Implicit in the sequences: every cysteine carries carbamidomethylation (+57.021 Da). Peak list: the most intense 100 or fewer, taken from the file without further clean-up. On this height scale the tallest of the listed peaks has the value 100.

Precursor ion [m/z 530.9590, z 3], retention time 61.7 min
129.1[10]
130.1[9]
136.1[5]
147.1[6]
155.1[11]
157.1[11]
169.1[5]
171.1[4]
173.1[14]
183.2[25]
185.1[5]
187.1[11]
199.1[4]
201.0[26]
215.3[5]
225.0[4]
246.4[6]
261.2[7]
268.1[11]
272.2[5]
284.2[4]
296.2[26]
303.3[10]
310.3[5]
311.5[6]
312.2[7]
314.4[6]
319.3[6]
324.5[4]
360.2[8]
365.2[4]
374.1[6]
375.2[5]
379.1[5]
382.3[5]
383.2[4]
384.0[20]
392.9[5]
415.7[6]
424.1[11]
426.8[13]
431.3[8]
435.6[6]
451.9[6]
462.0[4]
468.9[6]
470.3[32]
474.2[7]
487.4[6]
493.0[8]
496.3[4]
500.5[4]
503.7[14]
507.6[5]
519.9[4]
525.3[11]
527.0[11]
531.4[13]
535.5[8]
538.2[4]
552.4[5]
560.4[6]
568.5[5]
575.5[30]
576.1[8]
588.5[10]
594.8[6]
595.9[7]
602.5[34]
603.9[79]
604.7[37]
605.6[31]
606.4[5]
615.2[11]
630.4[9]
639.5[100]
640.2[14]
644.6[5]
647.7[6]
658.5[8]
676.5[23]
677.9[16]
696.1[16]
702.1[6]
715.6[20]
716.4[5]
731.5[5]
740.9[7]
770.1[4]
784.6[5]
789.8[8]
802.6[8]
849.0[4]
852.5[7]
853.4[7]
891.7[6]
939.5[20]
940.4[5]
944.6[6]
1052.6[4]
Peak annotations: y2 = 246.4, y5 = 602.5, y6 = 715.6, y7 = 852.5, y8 = 939.5, y8++ = 470.3, y9 = 1052.6, y9++ = 527.0, y10++ = 575.5, y11++ = 603.9, y12++ = 639.5, y13++ = 696.1, y14++ = 731.5, b3 = 314.4, y1-H2O = 157.1, b2-H2O = 183.2, b3-H2O = 296.2, a2 = 173.1, y7++ or y12+++ = 426.8, precursor-H2O+++ = 525.3, y6 M+1 = 716.4, y8 M+1 = 940.4
Likeliest peptide: EALAGPISHLVEQAR, 0.99
Molecular formula: C69H115N21O22; Calculated monoisotopic mass: 1589.8526 Da; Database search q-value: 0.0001; Measured neutral mass: 1589.855 Da

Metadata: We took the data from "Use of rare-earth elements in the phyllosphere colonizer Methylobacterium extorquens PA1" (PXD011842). The sample was obtained from Methylorubrum extorquens PA1. The proteins had been digested by trypsin. Spectra were acquired by HCD fragmentation; the instrument was Orbitrap Fusion. Fragment m/z values are accurate only to about 0.5.